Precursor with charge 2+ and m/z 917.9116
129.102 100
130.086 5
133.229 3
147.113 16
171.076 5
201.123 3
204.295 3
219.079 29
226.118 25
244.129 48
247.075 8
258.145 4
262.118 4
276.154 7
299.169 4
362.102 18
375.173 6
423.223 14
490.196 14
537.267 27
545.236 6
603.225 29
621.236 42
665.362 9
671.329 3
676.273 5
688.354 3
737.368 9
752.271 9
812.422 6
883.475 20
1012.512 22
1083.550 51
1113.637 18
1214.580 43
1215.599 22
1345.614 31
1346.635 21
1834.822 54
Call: DMDKMMAEAFKNFEK, near certain, 99%
Molecular formula: C79H123N19O25S3
Calculated mass: 1833.8100 Da
Matched intensity: 83%
Bonds covered: 13 of 14
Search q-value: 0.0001
From protein: Heat shock protein Hsp20 (hsp20-4, A0A060HNB5)
Position in protein: 26-40
Organism: Nitrososphaera viennensis
Neutral mass: 1833.809 Da
Identified fragments: y(1)-H2O at 129.10; p at 1834.82; y(9) at 1083.55; int. DK at 244.13; y(10) at 1214.58; b(5) at 621.24; y(11) at 1345.61; a(2) at 219.08; b(5)-H2O at 603.23; y(4) at 537.27; y(8) at 1012.51; y(7) at 883.48; b(3) at 362.10; y(1) at 147.11; b(4) at 490.20; y(3) at 423.22; b(6) at 752.27; y(5) at 665.36; y(12) 2+ at 737.37; b(2) at 247.08; y(2) at 276.15; y(6) at 812.42; y(1)-NH3 at 130.09; y(2)-H2O at 258.15; int. NF at 262.12

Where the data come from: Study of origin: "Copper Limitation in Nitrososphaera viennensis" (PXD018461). The biological source of the sample is Nitrososphaera viennensis EN76. The sample: strain: EN76; material: cells; treatment: copper limitation (TETA chelator); time: 13 days; extract: TRIzol protein extract. Digestion enzyme: trypsin. The peptides were measured on Q Exactive Plus. Where isotope peaks gave a fragment's charge, it was converted to its singly charged m/z.